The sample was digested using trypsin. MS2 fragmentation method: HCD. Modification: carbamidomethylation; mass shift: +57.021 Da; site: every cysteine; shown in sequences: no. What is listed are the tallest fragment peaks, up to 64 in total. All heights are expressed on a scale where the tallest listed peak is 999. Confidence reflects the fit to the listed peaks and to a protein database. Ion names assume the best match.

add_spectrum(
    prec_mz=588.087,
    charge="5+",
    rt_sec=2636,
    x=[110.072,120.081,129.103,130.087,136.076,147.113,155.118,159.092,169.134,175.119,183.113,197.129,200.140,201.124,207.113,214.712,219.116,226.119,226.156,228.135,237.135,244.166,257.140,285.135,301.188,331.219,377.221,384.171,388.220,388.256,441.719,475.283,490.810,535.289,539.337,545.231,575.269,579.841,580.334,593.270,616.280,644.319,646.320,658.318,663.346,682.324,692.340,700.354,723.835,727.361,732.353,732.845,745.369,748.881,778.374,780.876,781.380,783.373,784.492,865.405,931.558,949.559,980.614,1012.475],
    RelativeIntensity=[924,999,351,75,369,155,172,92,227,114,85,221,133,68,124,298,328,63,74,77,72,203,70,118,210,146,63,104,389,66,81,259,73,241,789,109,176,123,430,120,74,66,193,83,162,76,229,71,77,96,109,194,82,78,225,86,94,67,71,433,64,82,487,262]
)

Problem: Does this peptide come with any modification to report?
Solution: Yes, the peptide carries oxidation on M1.

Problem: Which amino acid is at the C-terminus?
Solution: Lysine [K].

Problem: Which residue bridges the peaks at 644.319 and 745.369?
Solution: Between the peaks lies a gap of 101.050, matching threonine (T), for which the residue mass is 101.048.

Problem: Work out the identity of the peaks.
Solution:
110.072: H immonium
120.081: F immonium
129.103: y(1)-18
130.087: y(1)-17
136.076: Y immonium
147.113: y(1)
183.113: b(2)-64
219.116: a(2)
226.156: y(2)-18
237.135: internal VH
244.166: y(2)
257.140: internal HF-28
285.135: internal HF
301.188: y(3)
384.171: b(3)
388.220: y(4)
441.719: b(7)(2+)
535.289: y(5)
575.269: y(10)(2+)
616.280: b(10)(2+)
644.319: b(5)
646.320: y(6)-17
663.346: y(6)
723.835: y(13)-18(2+)
727.361: b(6)-18
732.845: y(13)(2+)
745.369: b(6)
778.374: y(7)
780.876: y(14)-17(2+)
781.380: y(14)-17(2+) isotope
865.405: y(8)
1012.475: y(9)

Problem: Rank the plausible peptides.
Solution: M(ox)VHFLTHYADKIESVHFSDQFSGPK 99%

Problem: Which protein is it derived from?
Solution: PAT complex subunit CCDC47 (CCDC47, Q96A33, Homo sapiens), residues 317 to 341.